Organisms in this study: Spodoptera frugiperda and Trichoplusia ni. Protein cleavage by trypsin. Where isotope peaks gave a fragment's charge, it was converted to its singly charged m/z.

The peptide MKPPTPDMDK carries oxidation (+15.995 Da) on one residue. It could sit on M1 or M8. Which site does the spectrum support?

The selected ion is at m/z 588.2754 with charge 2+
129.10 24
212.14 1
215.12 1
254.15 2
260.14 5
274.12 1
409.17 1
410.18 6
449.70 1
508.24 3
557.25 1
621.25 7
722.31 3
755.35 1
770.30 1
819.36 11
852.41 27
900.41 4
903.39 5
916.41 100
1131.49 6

M8 carries the modification: MKPPTPDM[+15.9949]DK. The fragment evidence, y5 at 621.25, y7 at 819.36 and y8 at 916.41, agrees with M8 but not with M1.

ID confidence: 99%
Fragment matches: 409.17 is y3 | 621.25 is y5 | 722.31 is y6 | 819.36 is y7 | 410.18 is y7^2 | 916.41 is y8 | 260.14 is b2 | 129.10 is y1-H2O | 755.35 is y7-CH4SO | 852.41 is y8-CH4SO | 449.70 is y8-H2O^2 | 508.24 is internal-PPTPD